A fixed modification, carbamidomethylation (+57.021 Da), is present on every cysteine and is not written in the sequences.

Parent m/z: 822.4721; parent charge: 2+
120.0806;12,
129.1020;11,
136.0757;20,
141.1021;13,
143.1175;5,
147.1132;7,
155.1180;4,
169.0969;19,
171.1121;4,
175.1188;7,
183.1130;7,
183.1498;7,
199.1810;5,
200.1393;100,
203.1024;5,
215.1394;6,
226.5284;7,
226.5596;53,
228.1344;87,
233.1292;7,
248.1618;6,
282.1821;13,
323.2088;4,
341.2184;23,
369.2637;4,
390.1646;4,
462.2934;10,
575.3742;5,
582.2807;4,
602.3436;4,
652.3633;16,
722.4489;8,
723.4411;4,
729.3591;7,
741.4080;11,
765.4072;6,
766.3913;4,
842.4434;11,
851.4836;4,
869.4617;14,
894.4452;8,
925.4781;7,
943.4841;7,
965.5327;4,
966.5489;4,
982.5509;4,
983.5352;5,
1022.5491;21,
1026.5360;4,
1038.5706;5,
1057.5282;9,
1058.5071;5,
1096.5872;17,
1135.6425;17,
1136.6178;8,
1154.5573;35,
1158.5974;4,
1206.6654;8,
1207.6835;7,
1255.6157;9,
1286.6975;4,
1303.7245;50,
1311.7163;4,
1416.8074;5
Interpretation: NILPALGNEFITLTK 99%
Modified residues: none
Elemental formula: C76H126N18O22
Monoisotopic mass: 1642.9294 Da
Explained intensity: 58%
Backbone bonds with an ion: 12 of 14
Protein match: Amino acid ABC transporter membrane protein, PAAT family (Ferpe_1207, H9UCQ2)
Location: 143-157
Observed mass: 1642.930 Da
Order taken from the database: N1-I2, T12-L13
Fragment matches: 120.0806 [immonium F], 129.1020 [y1-H2O+], 141.1021 [int(PA-CO)], 143.1175 [int(LG-CO)], 147.1132 [y1+], 169.0969 [int(PA)], 171.1121 [int(LG)], 200.1393 [a2+], 215.1394 [int(IT)], 228.1344 [b2+], 248.1618 [y2+], 282.1821 [int(LPA)], 323.2088 [b3-H2O+], 341.2184 [b3+], 462.2934 [y4+], 575.3742 [y5+], 652.3633 [y12++], 722.4489 [y6+], 851.4836 [y7+], 965.5327 [y8+], 1022.5491 [y9+], 1135.6425 [y10+], 1206.6654 [y11+], 1286.6975 [y12-NH3+], 1303.7245 [y12+], 1416.8074 [y13+]
Probably co-isolated: RLVWADQLNITPYEYWLQR [z=3] - 175.1188 [y1+], 369.2637 [b3+], 602.3436 [y4+], 741.4080 [b6+], 765.4072 [y5+], 869.4617 [b7+], 894.4452 [y6+], 982.5509 [b8+], 1096.5872 [b9+], 1154.5573 [y8+], 1255.6157 [y9+]

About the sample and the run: Sample organism: Fervidobacterium pennivorans DSM 9078. Sample conditions: strain: DSM 9078; genome: CP003260. Digestion protease: trypsin. Recorded on Orbitrap Exploris 480.